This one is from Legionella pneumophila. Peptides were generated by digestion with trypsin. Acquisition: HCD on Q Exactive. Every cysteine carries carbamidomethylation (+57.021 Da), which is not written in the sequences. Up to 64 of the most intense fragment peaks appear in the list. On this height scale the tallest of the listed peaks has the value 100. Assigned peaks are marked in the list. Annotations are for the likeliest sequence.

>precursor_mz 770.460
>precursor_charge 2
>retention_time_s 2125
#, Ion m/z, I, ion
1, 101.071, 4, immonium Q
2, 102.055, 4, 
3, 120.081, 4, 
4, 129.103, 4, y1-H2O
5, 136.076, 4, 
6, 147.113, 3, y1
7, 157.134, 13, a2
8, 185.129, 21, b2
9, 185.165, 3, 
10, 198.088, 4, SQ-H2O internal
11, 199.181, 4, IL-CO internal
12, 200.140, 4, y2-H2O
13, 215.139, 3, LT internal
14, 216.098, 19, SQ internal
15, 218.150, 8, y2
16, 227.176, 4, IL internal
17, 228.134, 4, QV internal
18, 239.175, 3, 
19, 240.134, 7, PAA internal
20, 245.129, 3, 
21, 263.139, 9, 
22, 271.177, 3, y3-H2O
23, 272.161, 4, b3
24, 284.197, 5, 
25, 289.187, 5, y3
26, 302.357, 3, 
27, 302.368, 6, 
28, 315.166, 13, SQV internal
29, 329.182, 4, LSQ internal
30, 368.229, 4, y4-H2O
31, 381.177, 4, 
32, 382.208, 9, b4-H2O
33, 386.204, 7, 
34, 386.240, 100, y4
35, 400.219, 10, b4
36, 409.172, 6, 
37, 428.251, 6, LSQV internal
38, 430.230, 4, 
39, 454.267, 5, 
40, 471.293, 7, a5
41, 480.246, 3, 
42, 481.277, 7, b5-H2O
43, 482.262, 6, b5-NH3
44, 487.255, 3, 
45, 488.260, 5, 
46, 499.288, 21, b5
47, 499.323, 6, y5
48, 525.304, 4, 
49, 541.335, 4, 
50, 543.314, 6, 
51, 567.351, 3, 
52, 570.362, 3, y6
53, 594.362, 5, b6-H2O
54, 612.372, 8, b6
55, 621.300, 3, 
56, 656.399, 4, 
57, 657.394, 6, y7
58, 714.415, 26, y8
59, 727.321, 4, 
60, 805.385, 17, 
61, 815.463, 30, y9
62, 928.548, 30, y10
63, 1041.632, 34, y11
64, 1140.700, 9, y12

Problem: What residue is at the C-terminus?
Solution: The residue is lysine (K).

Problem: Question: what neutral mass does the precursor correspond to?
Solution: Take the m/z, subtract 1.00728, multiply what remains by 2, and you get 1538.905 Da.

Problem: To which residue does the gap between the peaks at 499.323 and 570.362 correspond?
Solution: Taking the difference yields 71.039, in agreement with alanine (A), residue mass 71.037.

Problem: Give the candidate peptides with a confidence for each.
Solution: ALSQVILTGSAIPAAK
Probability correct: 99%

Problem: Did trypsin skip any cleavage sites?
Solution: Missed sites: 0.

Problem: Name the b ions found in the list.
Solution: b2, b3, b4, b5 and b6.